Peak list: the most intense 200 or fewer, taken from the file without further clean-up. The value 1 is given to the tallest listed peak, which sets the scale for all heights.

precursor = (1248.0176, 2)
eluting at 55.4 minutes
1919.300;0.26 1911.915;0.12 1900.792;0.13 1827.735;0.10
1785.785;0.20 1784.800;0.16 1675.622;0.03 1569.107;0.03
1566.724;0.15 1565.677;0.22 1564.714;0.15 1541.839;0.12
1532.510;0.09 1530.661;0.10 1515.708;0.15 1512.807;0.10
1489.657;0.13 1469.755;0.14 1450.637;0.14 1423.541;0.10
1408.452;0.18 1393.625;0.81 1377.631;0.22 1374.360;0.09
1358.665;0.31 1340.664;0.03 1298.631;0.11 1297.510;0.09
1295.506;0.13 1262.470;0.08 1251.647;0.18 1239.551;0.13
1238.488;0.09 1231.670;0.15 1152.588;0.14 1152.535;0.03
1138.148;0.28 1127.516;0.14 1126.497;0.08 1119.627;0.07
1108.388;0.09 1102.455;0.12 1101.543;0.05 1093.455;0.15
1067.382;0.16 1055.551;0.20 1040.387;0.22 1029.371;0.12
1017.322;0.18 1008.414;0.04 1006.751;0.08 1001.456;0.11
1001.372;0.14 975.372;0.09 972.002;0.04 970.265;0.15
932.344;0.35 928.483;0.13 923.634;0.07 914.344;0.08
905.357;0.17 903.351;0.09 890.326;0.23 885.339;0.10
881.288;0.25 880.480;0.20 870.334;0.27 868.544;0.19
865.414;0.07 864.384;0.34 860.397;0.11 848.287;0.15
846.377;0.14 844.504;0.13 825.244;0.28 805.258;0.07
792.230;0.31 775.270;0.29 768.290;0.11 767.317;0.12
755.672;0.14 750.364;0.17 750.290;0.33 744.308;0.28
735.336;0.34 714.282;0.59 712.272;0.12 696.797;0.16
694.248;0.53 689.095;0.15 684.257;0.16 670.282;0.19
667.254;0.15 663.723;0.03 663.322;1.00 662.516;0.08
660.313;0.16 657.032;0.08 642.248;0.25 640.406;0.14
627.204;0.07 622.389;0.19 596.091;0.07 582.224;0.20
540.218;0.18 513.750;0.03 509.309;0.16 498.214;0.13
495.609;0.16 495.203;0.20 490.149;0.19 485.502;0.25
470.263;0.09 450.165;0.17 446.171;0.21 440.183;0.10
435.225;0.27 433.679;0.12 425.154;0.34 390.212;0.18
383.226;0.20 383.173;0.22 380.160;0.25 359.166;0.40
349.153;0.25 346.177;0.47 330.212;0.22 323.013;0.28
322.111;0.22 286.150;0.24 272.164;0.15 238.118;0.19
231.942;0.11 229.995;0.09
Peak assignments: y4 = 346.18 | y7 +PGY = 663.32 | y8 +S = 750.36 | y10 +GG = 864.38 | y14 = 1239.55 | y16 +PG = 1393.63 | y17 +G = 1450.64 | y19 +GG = 1564.71 | y21 +GY = 1784.80 | b8 = 768.29 | y10-H2O = 846.38 | y18-H2O = 1489.66 | b7-NH3 = 694.25 | b8-H2O = 750.29 | b9-NH3 = 914.34 | b14-H2O = 1238.49 | b15-H2O = 1295.51 | int(FGGS) = 349.15 | int(DGYN) = 450.17
Candidates, best first:
* GFGDGYNGYGGGPGGGNFGGSPGYGGGR (0.90)
Elemental formula: C108H143N33O37
Cleavages seen: 10 of 27
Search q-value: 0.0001
Organism: Rattus norvegicus
Observed mass: 2494.021 Da
Stretches of unproven order: G1-N7, P13-G14, G15-F18, P22-Y24, G25-R28

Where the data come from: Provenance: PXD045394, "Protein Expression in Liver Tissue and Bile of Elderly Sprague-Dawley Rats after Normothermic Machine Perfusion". The sample is from Rattus norvegicus. Conditions of this sample: strain: Sprague-Dawley; material: liver tissue. Peptides were produced with trypsin as the protease. Tandem mass spectra were obtained on impact II.